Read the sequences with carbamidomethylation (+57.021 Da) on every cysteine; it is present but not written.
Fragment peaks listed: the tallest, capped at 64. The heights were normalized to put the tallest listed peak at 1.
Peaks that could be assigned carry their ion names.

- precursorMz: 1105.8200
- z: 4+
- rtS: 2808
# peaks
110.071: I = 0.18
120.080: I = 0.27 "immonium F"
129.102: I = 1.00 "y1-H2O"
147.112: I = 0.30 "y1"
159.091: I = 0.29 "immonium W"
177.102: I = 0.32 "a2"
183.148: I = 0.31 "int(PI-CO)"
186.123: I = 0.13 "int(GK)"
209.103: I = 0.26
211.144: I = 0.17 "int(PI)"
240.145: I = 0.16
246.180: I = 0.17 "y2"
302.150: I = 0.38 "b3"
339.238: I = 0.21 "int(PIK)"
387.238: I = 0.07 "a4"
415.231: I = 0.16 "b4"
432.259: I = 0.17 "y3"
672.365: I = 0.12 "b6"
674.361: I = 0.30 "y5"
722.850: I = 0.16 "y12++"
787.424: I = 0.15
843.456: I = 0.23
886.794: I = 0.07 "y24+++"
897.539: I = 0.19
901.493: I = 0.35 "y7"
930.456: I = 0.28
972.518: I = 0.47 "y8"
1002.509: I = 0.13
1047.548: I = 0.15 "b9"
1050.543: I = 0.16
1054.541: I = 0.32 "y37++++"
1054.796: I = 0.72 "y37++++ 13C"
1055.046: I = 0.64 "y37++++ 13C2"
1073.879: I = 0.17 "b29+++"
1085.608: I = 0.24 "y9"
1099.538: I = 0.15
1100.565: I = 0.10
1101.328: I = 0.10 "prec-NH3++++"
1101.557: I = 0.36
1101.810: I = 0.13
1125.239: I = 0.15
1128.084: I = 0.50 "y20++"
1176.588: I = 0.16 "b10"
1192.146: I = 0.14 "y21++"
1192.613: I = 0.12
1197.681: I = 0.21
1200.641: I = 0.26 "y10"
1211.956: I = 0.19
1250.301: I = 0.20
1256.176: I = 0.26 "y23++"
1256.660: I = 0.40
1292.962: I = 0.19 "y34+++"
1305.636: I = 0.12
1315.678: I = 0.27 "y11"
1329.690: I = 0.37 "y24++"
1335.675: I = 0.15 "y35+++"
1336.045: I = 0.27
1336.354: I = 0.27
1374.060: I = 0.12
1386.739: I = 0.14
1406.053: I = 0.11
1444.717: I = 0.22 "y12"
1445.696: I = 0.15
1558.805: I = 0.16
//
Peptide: GFPIKEDFLEQSEQLFGAKPVSLTGKQEDDLANINQWVK selected as M+1 (confidence 75%) / GFPIKEDFLEQ(deam)SEQLFGAKPVSLTGKQEDDLANINQWVK (confidence 10%) / another sequence or form (confidence 15%)
A deamidated peptide is hard to tell from a heavier isotope of the unmodified one.
Source protein: Alpha-2-antiplasmin (SERPINF2, P08697)
Location: 171-209
Taxon: Homo sapiens

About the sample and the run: The sample comes from Homo sapiens. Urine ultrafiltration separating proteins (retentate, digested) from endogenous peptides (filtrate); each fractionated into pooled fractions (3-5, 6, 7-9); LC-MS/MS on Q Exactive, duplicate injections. The sample: material: urine; clinical group: healthy; extract: protein fraction (ultrafiltration retentate, digested); fraction: fraction 7-9; method: LC-MS/MS, Q Exactive. Fragmentation used: HCD.